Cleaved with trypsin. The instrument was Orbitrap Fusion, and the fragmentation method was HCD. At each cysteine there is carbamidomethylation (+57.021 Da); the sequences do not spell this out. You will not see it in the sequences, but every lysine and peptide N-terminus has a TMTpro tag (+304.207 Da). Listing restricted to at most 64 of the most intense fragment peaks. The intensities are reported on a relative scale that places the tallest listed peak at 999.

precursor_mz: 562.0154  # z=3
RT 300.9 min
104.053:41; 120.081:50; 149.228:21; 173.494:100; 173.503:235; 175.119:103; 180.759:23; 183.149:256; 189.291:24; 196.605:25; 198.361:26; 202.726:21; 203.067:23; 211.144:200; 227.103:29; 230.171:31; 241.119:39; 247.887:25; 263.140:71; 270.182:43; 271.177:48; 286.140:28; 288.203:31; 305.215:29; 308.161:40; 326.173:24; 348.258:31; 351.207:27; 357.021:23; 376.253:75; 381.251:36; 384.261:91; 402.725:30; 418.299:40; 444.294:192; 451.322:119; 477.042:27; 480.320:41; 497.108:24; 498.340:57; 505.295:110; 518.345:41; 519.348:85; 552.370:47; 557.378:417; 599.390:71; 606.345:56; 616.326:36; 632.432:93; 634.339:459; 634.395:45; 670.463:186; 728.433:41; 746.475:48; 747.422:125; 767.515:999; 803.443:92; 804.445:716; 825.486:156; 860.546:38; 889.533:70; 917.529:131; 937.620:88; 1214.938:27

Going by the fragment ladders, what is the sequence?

The neutral mass calculated from the precursor m/z 562.0154 and charge 3+ is 1683.024 Da.

The y series goes from the C-terminus, and its starting value is water plus a proton (19.018):
y1 175.119: +156.101 = R
y2 288.203: +113.084 = L/I
y(n) 444.294: +156.091 = perhaps R, or G + V (order unknown)
y(n) 557.378: +113.084 = L/I
y(n) 670.463: +113.085 = L/I
y(n) 767.515: +97.052 = P
y(n) 937.620: +170.105 = perhaps A + V, or G + L/I (order unknown)
MH+ - last y ion: 746.41 = a stretch of undetermined residues

b series (read from the N-terminus; start 1.007, a proton):
b1 376.253: +375.246 = A with the terminal +304.21
b2 505.295: +129.042 = E
b3 634.339: +129.044 = E
b4 747.422: +113.083 = L/I
b5 804.445: +57.023 = G
b6 917.529: +113.084 = L/I

Result: AEELGLPLL{156.091}LR, incomplete where a mass is shown. L = Leu or Ile.

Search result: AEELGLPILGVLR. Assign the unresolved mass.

GV weighs 156.090, for the gap of 156.091.
The peptide's calculated mass is 1683.026 Da.

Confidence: confident, 99%
Fragment annotation: 175.119 (y1) | 183.149 (int. LP-CO) | 211.144 (int. LP) | 270.182 (int. LGV) | 271.177 (y2-NH3) | 288.203 (y2) | 305.215 (tag ion) | 348.258 (a1) | 376.253 (b1) | 381.251 (int. LGLP) | 384.261 (y7^2+) | 444.294 (y4) | 480.320 (int. PILGV) | 505.295 (b2) | 557.378 (y5) | 606.345 (a3) | 616.326 (b3-H2O) | 634.339 (b3) | 670.463 (y6) | 747.422 (b4) | 767.515 (y7) | 804.445 (b5) | 889.533 (a6) | 917.529 (b6) | 937.620 (y9)